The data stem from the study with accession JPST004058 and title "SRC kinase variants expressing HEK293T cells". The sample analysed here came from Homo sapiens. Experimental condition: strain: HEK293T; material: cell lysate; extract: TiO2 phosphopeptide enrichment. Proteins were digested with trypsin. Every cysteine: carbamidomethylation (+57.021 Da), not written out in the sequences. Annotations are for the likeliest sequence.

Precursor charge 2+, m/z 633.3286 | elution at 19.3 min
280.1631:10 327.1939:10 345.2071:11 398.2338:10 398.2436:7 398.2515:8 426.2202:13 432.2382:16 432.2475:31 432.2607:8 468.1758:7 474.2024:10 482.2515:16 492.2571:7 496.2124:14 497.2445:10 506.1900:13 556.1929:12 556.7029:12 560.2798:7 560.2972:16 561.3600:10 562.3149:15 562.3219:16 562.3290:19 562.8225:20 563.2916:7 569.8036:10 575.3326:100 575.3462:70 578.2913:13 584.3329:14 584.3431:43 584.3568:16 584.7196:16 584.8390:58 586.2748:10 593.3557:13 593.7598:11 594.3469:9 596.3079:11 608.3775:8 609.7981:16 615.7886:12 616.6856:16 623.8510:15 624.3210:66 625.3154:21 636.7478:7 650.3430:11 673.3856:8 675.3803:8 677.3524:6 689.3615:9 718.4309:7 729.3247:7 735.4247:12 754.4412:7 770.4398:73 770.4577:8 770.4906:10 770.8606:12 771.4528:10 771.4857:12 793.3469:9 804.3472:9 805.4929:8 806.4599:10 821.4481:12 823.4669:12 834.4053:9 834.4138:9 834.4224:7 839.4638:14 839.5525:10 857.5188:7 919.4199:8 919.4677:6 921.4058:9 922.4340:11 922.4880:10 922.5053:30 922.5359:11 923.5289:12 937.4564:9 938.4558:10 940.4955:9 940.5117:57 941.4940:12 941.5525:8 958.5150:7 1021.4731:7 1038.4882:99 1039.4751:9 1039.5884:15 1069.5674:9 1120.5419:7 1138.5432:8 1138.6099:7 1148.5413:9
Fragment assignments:
ion	m/z
y3 +PTK	345.2071
y4 +S	432.2475
y5 +Q	560.2972
y6 +L	673.3856
y7 +P	770.4398
y8 +S[+79.9663]	937.4564
y9 +T	1038.4882
b4	496.2124
b7 +PLQ	834.4138
b10++ +SPT	560.2798
y8-H3PO4	839.4638
y8-H2O	919.4199
y9-H3PO4	940.5117
y9-NH3	1021.4731
y10-H3PO4	1039.5884
y10-NH3	1120.5419
b4-H3PO4	398.2436
b6-H3PO4	608.3775
b8-H3PO4	823.4669
precursor-H3PO4++	584.3431
precursor-H2O++	624.3210
y8 iso1	938.4558
Candidate: KVTS[+79.9663]PLQSPTK (high, 95%)
Chemical formula: C52H93N14O20P | Calculated monoisotopic mass: 1264.6428 Da | Mass error: -0.1 ppm | Cleavages seen: 8 of 10 | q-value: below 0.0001 | Protein match: Pleckstrin homology domain-containing family A member 7 (PLEKHA7, Q6IQ23) | Taxon: Homo sapiens | Residues the ladder does not order: K1-V2, P9-T10